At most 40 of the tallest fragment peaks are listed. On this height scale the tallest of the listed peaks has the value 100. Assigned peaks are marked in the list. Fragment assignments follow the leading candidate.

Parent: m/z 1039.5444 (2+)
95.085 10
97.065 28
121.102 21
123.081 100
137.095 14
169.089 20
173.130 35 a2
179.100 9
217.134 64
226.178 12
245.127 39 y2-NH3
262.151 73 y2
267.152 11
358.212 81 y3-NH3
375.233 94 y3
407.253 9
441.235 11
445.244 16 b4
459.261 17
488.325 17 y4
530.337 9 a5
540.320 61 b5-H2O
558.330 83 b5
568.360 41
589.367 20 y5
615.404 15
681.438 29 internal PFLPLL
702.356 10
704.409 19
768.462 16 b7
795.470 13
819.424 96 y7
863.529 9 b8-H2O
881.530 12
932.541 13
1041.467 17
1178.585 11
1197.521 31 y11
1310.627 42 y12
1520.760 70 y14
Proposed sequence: TVPFLPLLGGC(triox)IDDTILSR (probable)
Mass error: -1.1 ppm | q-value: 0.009 | Protein: Large ribosomal subunit protein uL10m (MRPL10, Q7Z7H8) | Neutral mass: 2077.074 Da

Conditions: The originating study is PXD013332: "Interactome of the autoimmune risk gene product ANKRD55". Source species: Homo sapiens. Enzyme used for proteolysis: trypsin. Fragmentation used: CID.